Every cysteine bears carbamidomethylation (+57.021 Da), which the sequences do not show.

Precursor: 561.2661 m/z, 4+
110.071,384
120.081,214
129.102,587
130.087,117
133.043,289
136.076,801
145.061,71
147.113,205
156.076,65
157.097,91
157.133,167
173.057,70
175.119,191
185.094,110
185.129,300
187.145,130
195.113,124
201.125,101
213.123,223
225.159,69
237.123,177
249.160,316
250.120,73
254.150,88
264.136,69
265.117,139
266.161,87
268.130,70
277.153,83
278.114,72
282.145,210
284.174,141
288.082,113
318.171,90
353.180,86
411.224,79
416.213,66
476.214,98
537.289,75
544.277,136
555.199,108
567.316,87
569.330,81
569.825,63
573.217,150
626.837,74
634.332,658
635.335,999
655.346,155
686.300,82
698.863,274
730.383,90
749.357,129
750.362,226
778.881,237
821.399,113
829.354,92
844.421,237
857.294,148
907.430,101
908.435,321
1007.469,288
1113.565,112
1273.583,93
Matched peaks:
y(1)-H2O	129.102
H immonium	110.071
C(cam) immonium	133.043
y(13)^2+	698.863
y(14)^2+	778.881
y(1)	147.113
y(12)^2+	655.346
b(6)	573.217
y(2)	284.174
y(1)-NH3	130.087
b(3)	288.082
b(6)-H2O	555.199
y(2)-H2O	266.161
b(7)	686.300
y(10)^2+	569.330
y(11)^2+	626.837
a(2)	145.061
b(2)	173.057
ID: N[+0.9840]GDPSTLCSGDSSRPALLEHK [0.98]
Elemental formula: C91H148N28O36S
Monoisotopic mass: 2241.0332 Da
Precursor error: +0.9 ppm
Intensity explained: 28%
Bond coverage: 10 of 20
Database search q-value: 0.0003
Protein: Semaphorin-3B (SEMA3B, Q13214)
Protein's organism: Homo sapiens
Neutral mass: 2241.035 Da

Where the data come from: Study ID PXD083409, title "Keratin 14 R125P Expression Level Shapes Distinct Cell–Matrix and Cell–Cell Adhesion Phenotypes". The origin of the sample is Homo sapiens. Sample conditions: material: integrin adhesion complexes from keratinocytes; time: 72 h culture; extract: DTBP-crosslinked integrin adhesion complex isolation, in-gel trypsin digestion. Proteins were cut into peptides with trypsin. Run on Q Exactive HF.